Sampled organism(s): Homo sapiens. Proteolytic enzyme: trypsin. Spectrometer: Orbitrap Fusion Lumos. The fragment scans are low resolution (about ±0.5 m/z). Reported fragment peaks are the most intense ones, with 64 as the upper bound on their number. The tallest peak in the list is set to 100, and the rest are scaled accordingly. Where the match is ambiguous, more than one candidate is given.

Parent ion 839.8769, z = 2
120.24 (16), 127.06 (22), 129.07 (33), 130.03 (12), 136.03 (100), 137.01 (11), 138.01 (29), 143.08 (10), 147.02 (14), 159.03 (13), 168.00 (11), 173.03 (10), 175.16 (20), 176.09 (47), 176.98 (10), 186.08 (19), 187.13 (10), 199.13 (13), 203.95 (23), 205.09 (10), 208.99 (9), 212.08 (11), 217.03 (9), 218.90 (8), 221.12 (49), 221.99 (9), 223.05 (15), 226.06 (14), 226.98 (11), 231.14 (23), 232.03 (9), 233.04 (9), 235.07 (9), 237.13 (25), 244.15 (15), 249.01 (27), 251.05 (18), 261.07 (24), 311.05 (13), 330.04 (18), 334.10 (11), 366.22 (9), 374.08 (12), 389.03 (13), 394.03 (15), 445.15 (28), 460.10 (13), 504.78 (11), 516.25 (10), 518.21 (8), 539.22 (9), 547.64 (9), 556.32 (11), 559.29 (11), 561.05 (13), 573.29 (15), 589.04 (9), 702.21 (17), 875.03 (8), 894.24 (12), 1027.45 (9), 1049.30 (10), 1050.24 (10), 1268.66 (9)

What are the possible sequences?
FTYAM[Oxidation]DTMEQALNK (90%); FTYAMDTM[Oxidation]EQALNK (5%)
Too few site-determining ions to place the modification firmly.

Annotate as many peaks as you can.
imm. Y: 136.03
a2: 221.12
y1-H2O: 129.07
y4: 445.15
b2: 249.01
y2: 261.07
y6: 702.21
b3-H2O: 394.03
y5: 573.29
y1: 147.02
y3: 374.08
y9: 1049.30

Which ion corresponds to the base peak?
Peak at m/z 136.03, assigned imm. Y: the immonium ion of tyrosine.